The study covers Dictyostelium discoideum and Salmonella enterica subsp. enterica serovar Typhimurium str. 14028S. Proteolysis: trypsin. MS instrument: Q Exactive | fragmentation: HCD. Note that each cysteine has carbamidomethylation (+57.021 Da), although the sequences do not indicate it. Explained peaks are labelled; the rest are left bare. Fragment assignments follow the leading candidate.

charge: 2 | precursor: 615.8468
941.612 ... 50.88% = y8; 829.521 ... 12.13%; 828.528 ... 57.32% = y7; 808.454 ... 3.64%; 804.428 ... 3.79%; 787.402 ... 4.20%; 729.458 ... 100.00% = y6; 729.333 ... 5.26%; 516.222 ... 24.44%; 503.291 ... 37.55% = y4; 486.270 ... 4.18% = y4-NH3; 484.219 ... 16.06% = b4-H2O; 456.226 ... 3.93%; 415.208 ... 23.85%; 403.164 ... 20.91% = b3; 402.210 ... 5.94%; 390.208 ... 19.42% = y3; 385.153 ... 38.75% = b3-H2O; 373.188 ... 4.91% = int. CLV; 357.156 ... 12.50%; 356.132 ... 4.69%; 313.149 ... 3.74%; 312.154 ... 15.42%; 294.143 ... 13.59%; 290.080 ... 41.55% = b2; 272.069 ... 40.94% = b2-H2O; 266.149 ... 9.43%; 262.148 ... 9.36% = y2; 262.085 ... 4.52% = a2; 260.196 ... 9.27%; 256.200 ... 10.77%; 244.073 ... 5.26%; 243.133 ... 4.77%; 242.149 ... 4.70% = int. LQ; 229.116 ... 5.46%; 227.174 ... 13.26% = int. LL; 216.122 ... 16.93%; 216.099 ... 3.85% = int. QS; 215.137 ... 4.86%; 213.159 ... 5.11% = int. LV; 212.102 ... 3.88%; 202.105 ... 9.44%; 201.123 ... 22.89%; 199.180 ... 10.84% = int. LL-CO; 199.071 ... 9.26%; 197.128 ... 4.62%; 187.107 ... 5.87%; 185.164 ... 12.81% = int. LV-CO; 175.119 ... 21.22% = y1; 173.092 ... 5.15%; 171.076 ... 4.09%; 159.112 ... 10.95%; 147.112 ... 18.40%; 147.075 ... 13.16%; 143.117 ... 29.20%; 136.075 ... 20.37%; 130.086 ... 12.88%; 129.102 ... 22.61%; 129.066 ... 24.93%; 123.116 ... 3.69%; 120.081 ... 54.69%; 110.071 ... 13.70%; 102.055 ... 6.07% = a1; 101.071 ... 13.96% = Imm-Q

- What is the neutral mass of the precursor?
  1229.679 Da; that is (m/z − 1.00728) times 2.

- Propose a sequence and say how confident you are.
  ECLVLLLQSR [high]

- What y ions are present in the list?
  y1, y2, y3, y4, y6, y7 and y8.